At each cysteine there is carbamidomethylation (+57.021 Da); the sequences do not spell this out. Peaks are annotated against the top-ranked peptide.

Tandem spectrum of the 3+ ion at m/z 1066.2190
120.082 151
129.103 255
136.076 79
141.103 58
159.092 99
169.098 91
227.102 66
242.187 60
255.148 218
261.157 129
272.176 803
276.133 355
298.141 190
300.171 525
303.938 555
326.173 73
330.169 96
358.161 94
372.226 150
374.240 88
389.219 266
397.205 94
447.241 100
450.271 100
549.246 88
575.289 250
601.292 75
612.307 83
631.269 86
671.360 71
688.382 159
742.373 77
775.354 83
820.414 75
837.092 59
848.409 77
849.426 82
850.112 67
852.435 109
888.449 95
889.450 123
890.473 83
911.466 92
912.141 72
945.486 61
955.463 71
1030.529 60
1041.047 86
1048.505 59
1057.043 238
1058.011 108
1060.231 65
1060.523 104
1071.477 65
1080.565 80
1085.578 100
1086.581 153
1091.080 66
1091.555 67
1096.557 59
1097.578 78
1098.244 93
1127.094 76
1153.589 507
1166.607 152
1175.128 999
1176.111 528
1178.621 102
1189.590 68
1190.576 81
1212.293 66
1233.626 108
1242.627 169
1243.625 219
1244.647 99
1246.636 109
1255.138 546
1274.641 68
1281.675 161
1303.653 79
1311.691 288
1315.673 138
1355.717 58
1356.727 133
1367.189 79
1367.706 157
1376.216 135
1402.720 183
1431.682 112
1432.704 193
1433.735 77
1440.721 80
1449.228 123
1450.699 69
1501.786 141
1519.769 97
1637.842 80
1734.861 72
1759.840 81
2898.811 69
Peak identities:
450.271: y4
742.373: y6
1153.589: y10
1281.675: y11
1637.842: y14
1091.080: y19 2+
1175.128: y21 2+
1255.138: y22 2+
1311.691: y23 2+
1449.228: y25 2+
300.171: b2
447.241: b3
575.289: b4
688.382: b5
848.409: b6
1178.621: b20 2+
129.103: y1-H2O
1166.607: y21-NH3 2+
1246.636: y22-NH3 2+
1367.189: y24-NH3 2+
1440.721: y25-NH3 2+
671.360: b5-NH3
272.176: a2
820.414: a6
1060.231: precursor-H2O 3+
1060.523: precursor-NH3 3+
141.103: PA-CO internal
169.098: PA internal
242.187: LK internal
276.133: FQ internal
389.219: IFQ internal
549.246: FQLC internal
120.082: imm F
136.076: imm Y
159.092: imm W
Candidates, best first:
* WIFQLCPATETIVENLKPNTVYEFGVK	90%
Modifications: only the fixed ones | Formula: C149H226N34O42S | Calculated monoisotopic mass: 3195.6315 Da | Bonds covered: 12 of 26 | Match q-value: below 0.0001 | Organism: Mus musculus | Observed mass: 3195.635 Da

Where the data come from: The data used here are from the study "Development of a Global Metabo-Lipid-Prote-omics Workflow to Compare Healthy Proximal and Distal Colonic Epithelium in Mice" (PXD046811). The sample analysed here came from Mus musculus. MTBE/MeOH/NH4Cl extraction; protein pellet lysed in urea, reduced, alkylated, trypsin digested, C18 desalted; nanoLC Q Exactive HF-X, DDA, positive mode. Sample details: genotype: wild type; health: healthy. Digestion: trypsin. Instrument used: Q Exactive HF-X. Fragmentation used: HCD.